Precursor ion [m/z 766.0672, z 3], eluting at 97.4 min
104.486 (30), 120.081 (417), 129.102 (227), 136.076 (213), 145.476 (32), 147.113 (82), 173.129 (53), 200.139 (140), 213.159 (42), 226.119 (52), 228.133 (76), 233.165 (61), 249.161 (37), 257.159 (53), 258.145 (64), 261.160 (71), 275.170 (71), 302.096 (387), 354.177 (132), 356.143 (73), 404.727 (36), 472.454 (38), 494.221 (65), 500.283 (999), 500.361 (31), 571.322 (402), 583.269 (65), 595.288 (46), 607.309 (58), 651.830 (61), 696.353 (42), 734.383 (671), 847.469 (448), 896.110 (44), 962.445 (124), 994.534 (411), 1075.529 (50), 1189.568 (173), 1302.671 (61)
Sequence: IKDYSPEELNLFLYAPQQK
Match probability: 0.99
Not ruled out: none
PTMs: none; Calculated mass: 2295.1787 Da; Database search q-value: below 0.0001; Protein match: UvrABC system protein A (BSQ49_05845, A0A3S6QPB0); Location: 193-211; Observed mass: 2295.180 Da; Order taken from the database: I1-S5, P6-E8, P16-Q17
Marked peaks:
104.486 30 n/a
120.081 417 imm. F
129.102 227 y1-H2O
136.076 213 imm. Y
145.476 32 n/a
147.113 82 y1
173.129 53 n/a
200.139 140 LN-CO internal
213.159 42 n/a
226.119 52 PQ internal
228.133 76 LN internal
233.165 61 LF-CO internal
249.161 37 n/a
257.159 53 y2-H2O
258.145 64 y2-NH3
261.160 71 LF internal
275.170 71 y2
302.096 387 n/a
354.177 132 PQQ internal
356.143 73 PEE internal
404.727 36 n/a
472.454 38 n/a
494.221 65 KDYS internal
500.283 999 y4
500.361 31 n/a
571.322 402 y5
583.269 65 PEELN internal
595.288 46 b10++
607.309 58 b5
651.830 61 b11++
696.353 42 PEELNL internal
734.383 671 y6
847.469 448 y7
896.110 44 n/a
962.445 124 b8
994.534 411 y8
1075.529 50 b9
1189.568 173 b10
1302.671 61 b11

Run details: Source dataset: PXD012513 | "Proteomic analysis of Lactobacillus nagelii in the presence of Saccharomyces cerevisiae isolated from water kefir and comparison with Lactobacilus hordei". Sample conditions: organism: Liquorilactobacillus hordei; strain: TMW 1.1822; material: whole culture cells; treatment: none (single culture); time: 10 hour; medium: water kefir medium. Digestion of the proteins employed trypsin. Fragmentation by HCD; spectra measured on Q Exactive HF.